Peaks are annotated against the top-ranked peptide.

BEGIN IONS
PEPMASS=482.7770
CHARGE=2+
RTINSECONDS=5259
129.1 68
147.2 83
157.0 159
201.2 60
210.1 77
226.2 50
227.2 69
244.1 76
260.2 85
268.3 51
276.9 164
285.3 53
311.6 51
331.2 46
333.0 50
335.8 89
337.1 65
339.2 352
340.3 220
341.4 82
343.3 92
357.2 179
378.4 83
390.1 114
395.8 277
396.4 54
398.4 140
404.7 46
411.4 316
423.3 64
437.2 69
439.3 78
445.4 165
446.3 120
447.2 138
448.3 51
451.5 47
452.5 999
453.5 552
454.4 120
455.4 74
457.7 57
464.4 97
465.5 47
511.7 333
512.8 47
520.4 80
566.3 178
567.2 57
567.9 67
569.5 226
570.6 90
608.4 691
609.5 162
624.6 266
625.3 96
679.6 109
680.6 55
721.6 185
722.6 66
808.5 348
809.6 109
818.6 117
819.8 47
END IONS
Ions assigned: 147.2 = y1, 260.2 = y2, 331.2 = y3, 445.4 = y4, 608.4 = y5, 721.6 = y6, 808.5 = y7, 157.0 = b1, 244.1 = b2, 357.2 = b3, 520.4 = b4, 818.6 = b7, 226.2 = b2-H2O, 339.2 = b3-H2O, 609.5 = y5 M+1, 722.6 = y6 M+1, 809.6 = y7 M+1
ID: [+43.0058]-LSIYNALK
Match confidence: probable
Molecular formula: C44H73N11O13
Stretches of unproven order: none

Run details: In terms of species, the sample is from Homo sapiens. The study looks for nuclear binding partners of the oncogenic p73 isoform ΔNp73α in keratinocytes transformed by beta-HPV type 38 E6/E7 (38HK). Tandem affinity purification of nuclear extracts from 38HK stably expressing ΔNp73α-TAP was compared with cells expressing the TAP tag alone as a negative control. Sample conditions: strain: 38HK (HPV38 E6/E7-transformed keratinocytes); material: nuclear protein extract; extract: tandem affinity purification (IgG then calmodulin). The proteins underwent trypsin digestion. Instrument and fragmentation method: LTQ Orbitrap Elite, CID. Expect fragment mass errors of up to 0.5 m/z.